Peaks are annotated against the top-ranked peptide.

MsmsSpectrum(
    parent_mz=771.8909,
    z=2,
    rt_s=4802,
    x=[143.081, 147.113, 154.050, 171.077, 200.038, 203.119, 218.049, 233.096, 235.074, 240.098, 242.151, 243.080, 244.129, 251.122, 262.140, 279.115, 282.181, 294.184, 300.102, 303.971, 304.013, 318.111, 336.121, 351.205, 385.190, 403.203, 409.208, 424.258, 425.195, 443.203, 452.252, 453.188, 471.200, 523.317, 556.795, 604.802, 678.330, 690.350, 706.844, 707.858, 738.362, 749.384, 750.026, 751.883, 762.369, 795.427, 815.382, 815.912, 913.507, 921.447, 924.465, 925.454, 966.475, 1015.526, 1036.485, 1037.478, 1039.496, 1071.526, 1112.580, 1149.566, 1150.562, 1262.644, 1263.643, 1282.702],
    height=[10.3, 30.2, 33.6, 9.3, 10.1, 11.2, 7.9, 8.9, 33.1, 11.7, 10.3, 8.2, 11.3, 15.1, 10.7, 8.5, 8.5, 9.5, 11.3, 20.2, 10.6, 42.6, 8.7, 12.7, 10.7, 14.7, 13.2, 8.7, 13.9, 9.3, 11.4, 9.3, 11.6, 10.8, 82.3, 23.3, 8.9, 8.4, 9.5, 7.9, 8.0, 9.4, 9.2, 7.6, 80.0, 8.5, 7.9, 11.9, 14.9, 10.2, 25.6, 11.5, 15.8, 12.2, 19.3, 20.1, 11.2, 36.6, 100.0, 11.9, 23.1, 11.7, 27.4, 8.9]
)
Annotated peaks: 147.113: y1, 262.140: y2, 1015.526: y9, 1112.580: y10, 556.795: y10(2+), 1282.702: y12, 318.111: b3, 244.129: y2-H2O, 243.080: b2-H2O, 300.102: b3-H2O, 1037.478: b10-H2O, 1150.562: b11-H2O, 1263.643: b12-H2O, 233.096: a2
Candidate peptides:
#1 EMGLPPETEAILDK: 0.90
PTMs: none
Molecular formula: C67H111N15O24S
Intensity explained: 36%
Source protein: Microtubule-associated protein 4 (MAP4, P36225)

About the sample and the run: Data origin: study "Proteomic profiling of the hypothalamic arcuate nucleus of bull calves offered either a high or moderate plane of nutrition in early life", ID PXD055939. Sample species: Bos taurus. Tissue homogenised with beads, protein extracted and digested with the PreOmics iST kit; peptides in 3% acetonitrile/0.1% formic acid analysed by label-free nanoLC-MS/MS on an M-Class UPLC coupled to a Q Exactive HF-X; MaxQuant/Andromeda search. Conditions of this sample: material: hypothalamic arcuate nucleus. The proteins were cleaved with trypsin. How were the ions fragmented? By HCD.